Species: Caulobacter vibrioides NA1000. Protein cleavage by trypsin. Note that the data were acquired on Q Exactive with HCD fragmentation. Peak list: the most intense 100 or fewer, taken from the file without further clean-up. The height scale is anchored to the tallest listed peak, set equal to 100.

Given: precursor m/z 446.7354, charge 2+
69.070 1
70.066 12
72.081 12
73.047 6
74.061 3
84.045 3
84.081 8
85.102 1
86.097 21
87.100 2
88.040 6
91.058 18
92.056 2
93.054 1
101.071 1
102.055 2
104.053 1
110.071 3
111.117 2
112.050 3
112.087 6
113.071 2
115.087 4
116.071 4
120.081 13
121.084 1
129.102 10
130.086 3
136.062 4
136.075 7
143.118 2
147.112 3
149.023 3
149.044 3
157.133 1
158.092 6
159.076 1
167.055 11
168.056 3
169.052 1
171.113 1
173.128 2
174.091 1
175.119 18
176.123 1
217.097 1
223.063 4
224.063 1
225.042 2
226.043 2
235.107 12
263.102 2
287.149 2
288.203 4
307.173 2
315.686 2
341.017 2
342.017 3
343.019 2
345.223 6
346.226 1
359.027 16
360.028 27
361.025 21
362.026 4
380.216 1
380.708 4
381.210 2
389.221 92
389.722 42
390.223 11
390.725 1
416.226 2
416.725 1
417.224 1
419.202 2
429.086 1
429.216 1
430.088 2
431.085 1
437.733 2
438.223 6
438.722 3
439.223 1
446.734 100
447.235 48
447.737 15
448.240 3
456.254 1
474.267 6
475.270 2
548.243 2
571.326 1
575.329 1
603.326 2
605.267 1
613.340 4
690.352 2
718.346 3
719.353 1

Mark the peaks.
{"84.045": "immonium E-H2O", "86.097": "immonium L/I", "87.100": "immonium L/I M+1", "88.040": "a_1", "102.055": "immonium E", "112.087": "immonium R-NH3", "120.081": "immonium F", "121.084": "immonium F M+1", "143.118": "GL-CO internal", "158.092": "y_1-NH3", "171.113": "GL internal", "175.119": "y_1", "176.123": "y_1 M+1", "235.107": "a_2", "263.102": "b_2", "288.203": "y_2", "307.173": "y_5-NH3^2", "315.686": "y_5^2", "345.223": "y_3", "346.226": "y_3 M+1", "380.216": "y_6-H2O^2", "380.708": "y_6-NH3^2", "381.210": "y_6-NH3^2 M+1", "389.221": "y_6^2", "389.722": "y_6^2 M+1", "390.223": "y_6^2 M+2", "390.725": "y_6^2 M+3", "419.202": "b_3", "437.733": "precursor-H2O^2", "438.223": "precursor-NH3^2", "438.722": "precursor-NH3^2 M+1", "439.223": "precursor-NH3^2 M+2", "446.734": "precursor^2", "447.235": "precursor^2 M+1", "447.737": "precursor^2 M+2", "448.240": "precursor^2 M+3", "456.254": "y_4-H2O", "474.267": "y_4", "475.270": "y_4 M+1", "548.243": "b_4", "605.267": "b_5", "613.340": "y_5-NH3", "690.352": "a_6", "718.346": "b_6", "719.353": "b_6 M+1"}

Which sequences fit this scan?
DFREGLR (0.99)